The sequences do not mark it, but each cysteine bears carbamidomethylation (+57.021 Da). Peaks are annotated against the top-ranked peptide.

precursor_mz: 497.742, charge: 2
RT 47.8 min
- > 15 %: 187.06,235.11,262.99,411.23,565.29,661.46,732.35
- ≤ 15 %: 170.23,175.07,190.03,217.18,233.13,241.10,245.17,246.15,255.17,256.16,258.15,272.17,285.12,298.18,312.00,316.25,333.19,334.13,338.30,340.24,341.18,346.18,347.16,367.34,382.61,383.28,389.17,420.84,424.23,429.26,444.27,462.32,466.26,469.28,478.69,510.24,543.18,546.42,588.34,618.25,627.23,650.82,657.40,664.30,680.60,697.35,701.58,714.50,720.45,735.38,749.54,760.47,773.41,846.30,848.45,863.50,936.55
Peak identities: 347.16 (y3 +AEK); 661.46 (y6 +SNL); 732.35 (y7 +A); 863.50 (y8 +M); 262.99 (b2 +MM); 334.13 (b3 +A); 848.45 (b8); 258.15 (y2-H2O); 245.17 (b2-H2O); 316.25 (b3-H2O); 235.11 (a2)
Peptide: MMASNLAEK - 0.99
Mods: none
Bonds covered: 5 of 8
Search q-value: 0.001
Neutral mass: 993.469 Da
Residues whose order the peaks leave open: S4-L6, A7-E8

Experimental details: This one is from Leishmania donovani. Experimental condition: strain: HU3; material: promastigote cells; time: mid-logarithmic growth phase; medium: RPMI with 10% fetal bovine serum and hemin. Proteins were digested with trypsin. These spectra were measured on LTQ Orbitrap Velos. Fragment masses are of low resolution, good to about 0.5 m/z.